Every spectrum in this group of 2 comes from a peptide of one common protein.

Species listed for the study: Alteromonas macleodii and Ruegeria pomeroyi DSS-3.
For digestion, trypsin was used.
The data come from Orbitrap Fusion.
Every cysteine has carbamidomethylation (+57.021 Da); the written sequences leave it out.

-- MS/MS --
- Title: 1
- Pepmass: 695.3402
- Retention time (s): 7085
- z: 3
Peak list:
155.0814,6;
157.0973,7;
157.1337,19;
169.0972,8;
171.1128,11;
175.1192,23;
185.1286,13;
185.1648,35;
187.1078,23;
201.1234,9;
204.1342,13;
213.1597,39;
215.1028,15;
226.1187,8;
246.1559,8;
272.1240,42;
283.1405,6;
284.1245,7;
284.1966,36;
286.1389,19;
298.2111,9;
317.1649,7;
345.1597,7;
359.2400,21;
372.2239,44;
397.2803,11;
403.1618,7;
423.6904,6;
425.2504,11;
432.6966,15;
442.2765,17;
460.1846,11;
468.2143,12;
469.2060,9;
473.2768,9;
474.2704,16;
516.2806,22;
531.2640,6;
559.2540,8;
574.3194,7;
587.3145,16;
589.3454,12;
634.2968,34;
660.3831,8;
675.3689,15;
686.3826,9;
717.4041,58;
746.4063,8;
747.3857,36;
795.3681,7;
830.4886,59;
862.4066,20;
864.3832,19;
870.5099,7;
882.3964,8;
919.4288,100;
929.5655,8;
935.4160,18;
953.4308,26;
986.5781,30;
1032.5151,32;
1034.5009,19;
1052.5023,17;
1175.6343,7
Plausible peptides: {"GPGAGEGPTASAVLGDICDIAR": "almost certain, 99%"}
Fragment ions: {"919.4288": "y8", "747.3857": "y6", "284.1966": "internal-AVL", "634.2968": "y5", "1032.5151": "y9", "953.4308": "b12", "175.1192": "y1", "359.2400": "y3", "862.4066": "y7", "864.3832": "b11-18", "1034.5009": "b13-18", "286.1389": "internal-LGD", "935.4160": "b12-18", "1052.5023": "b13", "474.2704": "y4", "460.1846": "internal-CDIA", "469.2060": "b6", "882.3964": "b11", "246.1559": "y2", "226.1187": "internal-PGA", "284.1245": "internal-EGP", "795.3681": "b10", "155.0814": "b2", "283.1405": "b4"}

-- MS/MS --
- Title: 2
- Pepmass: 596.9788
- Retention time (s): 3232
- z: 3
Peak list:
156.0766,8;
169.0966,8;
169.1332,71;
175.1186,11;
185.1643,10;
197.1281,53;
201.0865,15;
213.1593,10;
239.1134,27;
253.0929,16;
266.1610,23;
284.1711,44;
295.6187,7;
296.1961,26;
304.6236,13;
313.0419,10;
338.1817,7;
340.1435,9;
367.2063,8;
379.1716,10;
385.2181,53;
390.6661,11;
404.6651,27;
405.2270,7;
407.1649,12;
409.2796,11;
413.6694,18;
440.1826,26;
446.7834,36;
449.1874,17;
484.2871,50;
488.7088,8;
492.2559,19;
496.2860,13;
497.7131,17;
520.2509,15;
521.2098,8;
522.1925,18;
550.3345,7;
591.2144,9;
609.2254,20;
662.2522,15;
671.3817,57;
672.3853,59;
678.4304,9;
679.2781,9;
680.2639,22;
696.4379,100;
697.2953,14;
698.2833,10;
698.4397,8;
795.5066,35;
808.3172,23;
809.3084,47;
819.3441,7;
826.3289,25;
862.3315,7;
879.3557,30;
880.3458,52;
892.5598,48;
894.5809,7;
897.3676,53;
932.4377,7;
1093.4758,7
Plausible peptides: {"QTGHDSAEAPVVIVTHK": "almost certain, 99%"}
Fragment ions: {"696.4379": "y6", "169.1332": "internal-PV-28", "197.1281": "internal-PV", "897.3676": "b9", "385.2181": "y3", "880.3458": "b9-17", "484.2871": "y4", "892.5598": "y8", "809.3084": "b8-17", "284.1711": "y2", "446.7834": "y8^2", "795.5066": "y7", "879.3557": "b9-18", "404.6651": "b8-18^2", "239.1134": "internal-TH", "296.1961": "internal-PVV", "440.1826": "b9-18^2", "826.3289": "b8", "266.1610": "y2-18", "808.3172": "b8-18", "680.2639": "b7-17", "609.2254": "b6-17", "413.6694": "b8^2", "522.1925": "b5-17", "449.1874": "b9^2", "497.7131": "b10^2", "253.0929": "internal-HD", "201.0865": "internal-AE", "697.2953": "b7", "304.6236": "b6-18^2", "407.1649": "b4-17", "409.2796": "internal-PVVI", "185.1643": "internal-VI-28", "213.1593": "internal-VI", "679.2781": "b7-18", "340.1435": "b7-18^2", "678.4304": "y6-18", "367.2063": "y3-18", "488.7088": "b10-18^2", "521.2098": "b5-18", "169.0966": "internal-AP", "338.1817": "internal-VTH"}

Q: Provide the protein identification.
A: Homoserine dehydrogenase (hom, Q5LSN3, Ruegeria pomeroyi).

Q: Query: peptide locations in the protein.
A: GPGAGEGPTASAVLGDICDIAR (300-321), QTGHDSAEAPVVIVTHK (381-397).

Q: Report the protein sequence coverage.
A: A total of 39 of 428 residues (9%).